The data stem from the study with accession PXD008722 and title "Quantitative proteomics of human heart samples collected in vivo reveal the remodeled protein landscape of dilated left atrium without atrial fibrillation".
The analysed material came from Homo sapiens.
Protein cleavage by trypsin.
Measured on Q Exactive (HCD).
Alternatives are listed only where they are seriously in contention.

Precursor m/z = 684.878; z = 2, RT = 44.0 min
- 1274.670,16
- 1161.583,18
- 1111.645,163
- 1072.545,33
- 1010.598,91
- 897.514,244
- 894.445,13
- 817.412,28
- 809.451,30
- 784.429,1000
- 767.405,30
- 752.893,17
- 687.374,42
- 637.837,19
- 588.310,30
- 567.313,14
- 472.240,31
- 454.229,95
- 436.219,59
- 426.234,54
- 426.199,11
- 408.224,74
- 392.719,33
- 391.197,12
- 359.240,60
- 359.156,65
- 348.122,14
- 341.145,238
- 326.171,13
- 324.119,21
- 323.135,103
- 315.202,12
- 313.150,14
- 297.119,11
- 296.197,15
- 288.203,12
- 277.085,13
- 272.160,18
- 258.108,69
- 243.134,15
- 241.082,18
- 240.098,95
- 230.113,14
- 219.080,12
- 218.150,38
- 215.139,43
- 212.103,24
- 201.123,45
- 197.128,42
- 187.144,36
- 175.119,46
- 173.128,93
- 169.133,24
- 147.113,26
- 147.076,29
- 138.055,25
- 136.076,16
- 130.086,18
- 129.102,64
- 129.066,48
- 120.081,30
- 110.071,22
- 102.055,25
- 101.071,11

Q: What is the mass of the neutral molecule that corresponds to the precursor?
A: M = (m/z − 1.00728) × 2 = 1367.741 Da.

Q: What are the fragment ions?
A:
175.12 → y1
288.20 → y2
359.24 → y3
588.31 → y5
687.37 → y6
784.43 → y7
392.72 → y7²⁺
897.51 → y8
1010.60 → y9
1111.65 → y10
258.11 → b2
359.16 → b3
472.24 → b4
767.41 → y7-NH3
240.10 → b2-H2O
241.08 → b2-NH3
341.15 → b3-H2O
454.23 → b4-H2O
567.31 → b5-H2O
102.06 → a1
230.11 → a2
169.13 → int PV-CO
187.14 → int TL-CO
197.13 → int PV
215.14 → int TL
426.20 → int PVND
101.07 → immonium Q

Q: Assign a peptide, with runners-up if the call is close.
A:
  EQTLLPVNDALR, 99%